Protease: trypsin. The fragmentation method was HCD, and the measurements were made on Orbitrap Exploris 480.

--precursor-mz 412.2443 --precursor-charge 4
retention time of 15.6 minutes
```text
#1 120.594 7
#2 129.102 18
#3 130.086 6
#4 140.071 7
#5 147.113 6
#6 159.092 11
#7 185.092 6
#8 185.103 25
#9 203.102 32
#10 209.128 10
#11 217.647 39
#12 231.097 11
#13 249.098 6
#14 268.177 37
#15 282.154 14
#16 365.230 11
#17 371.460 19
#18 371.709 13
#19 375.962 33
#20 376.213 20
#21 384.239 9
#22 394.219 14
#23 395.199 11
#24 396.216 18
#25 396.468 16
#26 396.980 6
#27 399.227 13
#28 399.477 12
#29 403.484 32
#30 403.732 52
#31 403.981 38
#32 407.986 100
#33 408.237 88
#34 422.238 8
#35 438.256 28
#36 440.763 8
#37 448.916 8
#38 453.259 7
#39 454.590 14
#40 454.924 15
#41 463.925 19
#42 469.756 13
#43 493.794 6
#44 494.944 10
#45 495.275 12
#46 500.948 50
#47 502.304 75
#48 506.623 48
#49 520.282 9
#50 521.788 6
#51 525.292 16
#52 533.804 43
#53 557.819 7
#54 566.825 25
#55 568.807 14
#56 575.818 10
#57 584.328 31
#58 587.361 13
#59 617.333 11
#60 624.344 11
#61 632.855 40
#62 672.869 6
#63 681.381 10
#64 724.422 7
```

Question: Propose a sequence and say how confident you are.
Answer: KRPPTWRHNVRAK
Confidence: near certain

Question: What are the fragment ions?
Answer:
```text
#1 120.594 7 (?)
#2 129.102 18 (y(1)-H2O)
#3 130.086 6 (y(1)-NH3)
#4 140.071 7 (?)
#5 147.113 6 (y(1))
#6 159.092 11 (Imm-W)
#7 185.092 6 (?)
#8 185.103 25 (?)
#9 203.102 32 (?)
#10 209.128 10 (?)
#11 217.647 39 (?)
#12 231.097 11 (?)
#13 249.098 6 (?)
#14 268.177 37 (b(2)-NH3)
#15 282.154 14 (?)
#16 365.230 11 (b(3)-NH3)
#17 371.460 19 (?)
#18 371.709 13 (?)
#19 375.962 33 (?)
#20 376.213 20 (?)
#21 384.239 9 (?)
#22 394.219 14 (?)
#23 395.199 11 (?)
#24 396.216 18 (?)
#25 396.468 16 (?)
#26 396.980 6 (?)
#27 399.227 13 (?)
#28 399.477 12 (?)
#29 403.484 32 (?)
#30 403.732 52 (?)
#31 403.981 38 (?)
#32 407.986 100 (precursor-NH3(4+))
#33 408.237 88 (precursor-NH3(4+) M+1)
#34 422.238 8 (y(10)(3+))
#35 438.256 28 (?)
#36 440.763 8 (y(7)(2+))
#37 448.916 8 (?)
#38 453.259 7 (b(7)-NH3(2+))
#39 454.590 14 (y(11)(3+))
#40 454.924 15 (y(11)(3+) M+1)
#41 463.925 19 (?)
#42 469.756 13 (?)
#43 493.794 6 (?)
#44 494.944 10 (?)
#45 495.275 12 (?)
#46 500.948 50 (?)
#47 502.304 75 (?)
#48 506.623 48 (y(12)(3+))
#49 520.282 9 (?)
#50 521.788 6 (b(8)-NH3(2+))
#51 525.292 16 (y(8)-NH3(2+))
#52 533.804 43 (y(8)(2+))
#53 557.819 7 (?)
#54 566.825 25 (?)
#55 568.807 14 (?)
#56 575.818 10 (y(9)-NH3(2+))
#57 584.328 31 (y(9)(2+))
#58 587.361 13 (y(5))
#59 617.333 11 (?)
#60 624.344 11 (y(10)-NH3(2+))
#61 632.855 40 (y(10)(2+))
#62 672.869 6 (y(11)-NH3(2+))
#63 681.381 10 (y(11)(2+))
#64 724.422 7 (y(6))
```

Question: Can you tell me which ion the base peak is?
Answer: The signal at m/z 407.986 is annotated precursor-NH3(4+): the whole peptide after loss of ammonia.

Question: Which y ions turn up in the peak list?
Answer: y1, y5, y6, y7, y8, y9, y10, y11 and y12.

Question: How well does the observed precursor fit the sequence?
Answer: The calculated m/z comes out at 412.2432, for an error of +2.7 ppm.

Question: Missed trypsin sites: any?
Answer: Yes, 3: after K1, R7 and R11.